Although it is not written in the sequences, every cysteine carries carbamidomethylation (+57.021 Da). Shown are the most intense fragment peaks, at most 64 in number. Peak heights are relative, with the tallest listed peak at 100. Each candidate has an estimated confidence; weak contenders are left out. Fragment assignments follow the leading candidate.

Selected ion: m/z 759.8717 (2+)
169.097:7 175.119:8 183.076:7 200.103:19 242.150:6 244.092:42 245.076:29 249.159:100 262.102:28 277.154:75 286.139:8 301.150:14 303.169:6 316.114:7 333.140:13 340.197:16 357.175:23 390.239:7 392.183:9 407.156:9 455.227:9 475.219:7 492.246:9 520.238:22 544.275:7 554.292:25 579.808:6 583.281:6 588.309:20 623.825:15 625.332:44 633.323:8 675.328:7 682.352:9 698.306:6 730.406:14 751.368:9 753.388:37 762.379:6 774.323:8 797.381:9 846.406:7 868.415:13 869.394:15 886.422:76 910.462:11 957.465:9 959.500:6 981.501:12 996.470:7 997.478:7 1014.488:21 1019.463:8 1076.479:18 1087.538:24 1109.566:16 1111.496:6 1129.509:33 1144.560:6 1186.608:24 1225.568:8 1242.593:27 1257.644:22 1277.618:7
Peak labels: 262.102: y2 | 333.140: y3 | 675.328: y6 | 886.422: y8 | 957.465: y9 | 1014.488: y10 | 1129.509: y11 | 1242.593: y12 | 277.154: b2 | 390.239: b3 | 633.323: b6 | 1087.538: b10 | 544.275: b10²⁺ | 1186.608: b11 | 1257.644: b12 | 244.092: y2-H2O | 245.076: y2-NH3 | 316.114: y3-NH3 | 868.415: y8-H2O | 869.394: y8-NH3 | 996.470: y10-H2O | 1111.496: y11-H2O | 1225.568: y12-NH3 | 249.159: a2 | 751.368: precursor-NH3²⁺ | 169.097: internal-AP | 200.103: internal-AQ | 286.139: internal-LDG | 340.197: internal-PNK | 357.175: internal-LDGA | 392.183: internal-YLD | 455.227: internal-PNKD | 554.292: internal-PNKDV | 625.332: internal-PNKDVA | 997.478: y10-H2O+i
Best match: IYLDGAPNKDVAQD 0.99
Chemical formula: C66H103N17O24; Precursor error: -4.8 ppm; Intensity explained: 71%; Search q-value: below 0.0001; Precursor neutral mass: 1517.729 Da; Order not fixed by the main ion series: I1-Y2, P7-N8, K9-D10, Q13-D14

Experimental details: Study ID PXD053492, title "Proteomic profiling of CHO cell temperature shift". Organism(s): Cricetulus griseus. Digest: trypsin. Fragment spectra were generated by HCD and measured on Orbitrap Eclipse.